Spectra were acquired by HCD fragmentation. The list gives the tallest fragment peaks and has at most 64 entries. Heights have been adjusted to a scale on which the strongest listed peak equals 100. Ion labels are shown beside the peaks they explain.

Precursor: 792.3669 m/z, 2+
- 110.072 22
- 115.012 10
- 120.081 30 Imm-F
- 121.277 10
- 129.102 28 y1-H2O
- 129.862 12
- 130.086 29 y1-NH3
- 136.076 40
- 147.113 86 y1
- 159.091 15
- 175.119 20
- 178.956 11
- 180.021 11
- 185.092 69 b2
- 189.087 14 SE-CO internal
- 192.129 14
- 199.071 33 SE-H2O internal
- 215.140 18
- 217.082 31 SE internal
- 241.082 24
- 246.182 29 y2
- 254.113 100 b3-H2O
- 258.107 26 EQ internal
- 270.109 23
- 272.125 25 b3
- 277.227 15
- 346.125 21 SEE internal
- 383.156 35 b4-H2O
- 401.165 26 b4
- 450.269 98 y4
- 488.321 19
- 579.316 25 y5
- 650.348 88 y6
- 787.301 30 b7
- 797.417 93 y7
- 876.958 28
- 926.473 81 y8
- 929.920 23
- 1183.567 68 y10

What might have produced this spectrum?
#1 [Acetyl]-AASEEQEFAEGFVK (prob. 0.99)

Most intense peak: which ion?
The peak at m/z 254.113 is the ion b3-H2O, which here means the first 3 residues (AAS), charge 1+ after loss of water.

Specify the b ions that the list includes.
b2, b3, b4 and b7.

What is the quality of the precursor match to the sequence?
The theoretical value, m/z 792.3648, yields a relative error of +2.6 ppm.

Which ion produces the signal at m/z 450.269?
For m/z 450.269, the assignment is y4: the last 4 residues (GFVK), charge 1+.